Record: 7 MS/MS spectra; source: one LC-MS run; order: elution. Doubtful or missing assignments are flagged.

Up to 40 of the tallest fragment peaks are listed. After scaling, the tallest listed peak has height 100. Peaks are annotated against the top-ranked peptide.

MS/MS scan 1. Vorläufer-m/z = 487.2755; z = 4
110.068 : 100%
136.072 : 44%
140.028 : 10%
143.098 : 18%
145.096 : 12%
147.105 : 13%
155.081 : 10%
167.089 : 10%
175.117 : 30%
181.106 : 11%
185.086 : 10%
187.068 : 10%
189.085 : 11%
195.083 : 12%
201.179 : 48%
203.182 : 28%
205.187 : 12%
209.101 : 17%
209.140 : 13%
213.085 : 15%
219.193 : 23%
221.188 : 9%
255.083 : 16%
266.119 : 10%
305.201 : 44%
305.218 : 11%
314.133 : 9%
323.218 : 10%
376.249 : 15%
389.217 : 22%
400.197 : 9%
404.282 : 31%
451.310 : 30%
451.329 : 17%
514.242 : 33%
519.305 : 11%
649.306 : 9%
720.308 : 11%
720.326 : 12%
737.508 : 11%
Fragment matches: none
Assignment: unknown

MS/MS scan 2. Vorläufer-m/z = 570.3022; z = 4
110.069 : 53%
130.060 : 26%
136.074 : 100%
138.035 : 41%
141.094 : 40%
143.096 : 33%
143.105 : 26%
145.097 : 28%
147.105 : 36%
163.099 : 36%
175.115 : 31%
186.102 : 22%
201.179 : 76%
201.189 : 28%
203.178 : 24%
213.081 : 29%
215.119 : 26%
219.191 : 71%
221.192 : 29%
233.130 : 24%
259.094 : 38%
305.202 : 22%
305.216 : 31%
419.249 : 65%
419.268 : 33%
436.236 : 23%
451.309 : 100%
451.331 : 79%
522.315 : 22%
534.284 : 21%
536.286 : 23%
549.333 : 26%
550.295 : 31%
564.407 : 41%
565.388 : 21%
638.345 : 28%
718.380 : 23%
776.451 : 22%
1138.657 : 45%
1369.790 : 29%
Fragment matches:
- imm Y, 136.07
- b1, 419.25
- b2, 550.30
- y2, 564.41
Assignment: [iTRAQ8plex]-NMSYDSANLTTPDIK[iTRAQ8plex]
ID confidence: uncertain, 50%

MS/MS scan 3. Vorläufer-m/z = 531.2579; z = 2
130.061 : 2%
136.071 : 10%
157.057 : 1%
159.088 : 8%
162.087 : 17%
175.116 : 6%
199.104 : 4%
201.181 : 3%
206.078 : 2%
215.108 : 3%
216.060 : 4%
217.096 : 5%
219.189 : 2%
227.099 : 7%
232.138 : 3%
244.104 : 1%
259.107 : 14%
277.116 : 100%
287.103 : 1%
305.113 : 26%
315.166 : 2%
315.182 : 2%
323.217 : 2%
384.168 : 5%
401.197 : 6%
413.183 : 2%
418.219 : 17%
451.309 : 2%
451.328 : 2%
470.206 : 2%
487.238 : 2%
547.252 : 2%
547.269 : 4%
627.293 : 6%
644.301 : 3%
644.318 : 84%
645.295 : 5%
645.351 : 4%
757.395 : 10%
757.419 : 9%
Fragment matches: none
Assignment: not identified

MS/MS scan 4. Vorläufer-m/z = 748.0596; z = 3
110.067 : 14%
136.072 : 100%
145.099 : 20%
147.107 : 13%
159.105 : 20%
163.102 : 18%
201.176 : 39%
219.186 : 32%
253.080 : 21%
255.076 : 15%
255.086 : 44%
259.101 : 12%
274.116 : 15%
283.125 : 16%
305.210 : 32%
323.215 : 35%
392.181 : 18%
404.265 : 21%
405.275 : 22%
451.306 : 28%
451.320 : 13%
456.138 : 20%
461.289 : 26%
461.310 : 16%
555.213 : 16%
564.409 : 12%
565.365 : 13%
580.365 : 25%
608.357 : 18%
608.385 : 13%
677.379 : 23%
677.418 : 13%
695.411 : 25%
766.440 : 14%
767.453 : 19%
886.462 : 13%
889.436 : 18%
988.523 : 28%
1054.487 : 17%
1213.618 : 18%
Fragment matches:
- y1, 451.32
- b1, 461.31
- y2, 565.37
Assignment: [iTRAQ8plex]-RNNNSTALMQENNK[iTRAQ8plex]
ID confidence: outside chance, 35%

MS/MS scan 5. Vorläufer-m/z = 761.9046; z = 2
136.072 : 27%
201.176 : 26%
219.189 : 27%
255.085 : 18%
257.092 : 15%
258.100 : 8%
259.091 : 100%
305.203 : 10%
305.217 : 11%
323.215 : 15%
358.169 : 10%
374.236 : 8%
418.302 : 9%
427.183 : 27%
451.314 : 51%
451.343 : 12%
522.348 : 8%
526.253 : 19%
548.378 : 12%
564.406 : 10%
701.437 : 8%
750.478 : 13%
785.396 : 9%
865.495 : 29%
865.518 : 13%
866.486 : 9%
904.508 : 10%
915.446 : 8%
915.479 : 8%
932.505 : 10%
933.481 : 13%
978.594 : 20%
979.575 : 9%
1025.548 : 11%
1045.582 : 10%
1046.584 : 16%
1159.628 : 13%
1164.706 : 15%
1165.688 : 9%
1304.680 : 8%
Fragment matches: none
Assignment: unassigned

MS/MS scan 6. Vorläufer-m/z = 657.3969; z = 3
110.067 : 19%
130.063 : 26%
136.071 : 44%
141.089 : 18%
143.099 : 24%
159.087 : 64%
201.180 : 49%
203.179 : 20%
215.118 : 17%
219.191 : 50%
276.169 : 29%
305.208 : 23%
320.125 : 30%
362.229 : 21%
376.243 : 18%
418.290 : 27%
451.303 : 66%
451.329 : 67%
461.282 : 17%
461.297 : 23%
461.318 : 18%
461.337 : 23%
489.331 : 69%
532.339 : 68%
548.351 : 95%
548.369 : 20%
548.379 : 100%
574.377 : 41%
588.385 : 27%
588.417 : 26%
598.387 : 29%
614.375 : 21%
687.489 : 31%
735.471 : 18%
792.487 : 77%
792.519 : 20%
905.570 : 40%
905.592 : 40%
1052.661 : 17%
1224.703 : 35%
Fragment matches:
- b1, 418.29
- b4, 792.49
- y4, 792.52
- y5, 905.59
Assignment: [iTRAQ8plex]-LVQFWSLDIIK[iTRAQ8plex]
ID confidence: uncertain, 50%

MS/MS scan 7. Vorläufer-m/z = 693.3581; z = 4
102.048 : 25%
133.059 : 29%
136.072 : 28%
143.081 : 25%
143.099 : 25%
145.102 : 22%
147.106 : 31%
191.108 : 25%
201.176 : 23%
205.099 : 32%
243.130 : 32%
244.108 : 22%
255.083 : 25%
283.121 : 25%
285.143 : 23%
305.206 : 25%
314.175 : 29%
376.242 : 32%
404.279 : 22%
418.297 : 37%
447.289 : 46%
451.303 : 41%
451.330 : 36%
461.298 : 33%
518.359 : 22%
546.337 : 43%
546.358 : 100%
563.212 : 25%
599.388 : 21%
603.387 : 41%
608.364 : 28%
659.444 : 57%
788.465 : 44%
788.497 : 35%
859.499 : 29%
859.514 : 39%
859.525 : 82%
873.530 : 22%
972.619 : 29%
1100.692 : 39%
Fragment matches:
- y2, 133.06
- internal-IEA, 314.18
- b2, 447.29
- a3, 518.36
- b3, 546.36
- b4, 659.44
- b5, 788.50
- b6, 859.51
- b7, 972.62
Assignment: [iTRAQ8plex]-AAVIEALQLFNGNEEQAAGFLFGG
ID confidence: probable, 90%
Bond coverage: 7 of 23
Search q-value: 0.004

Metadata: The biological material was derived from Arachis hypogaea. Sample details: run type: fraction series; material: shell; extract: high-pH reversed-phase peptide fraction; itraq channels: mixed treatment conditions. Digestion: trypsin. Instrument for these spectra: TripleTOF 5600.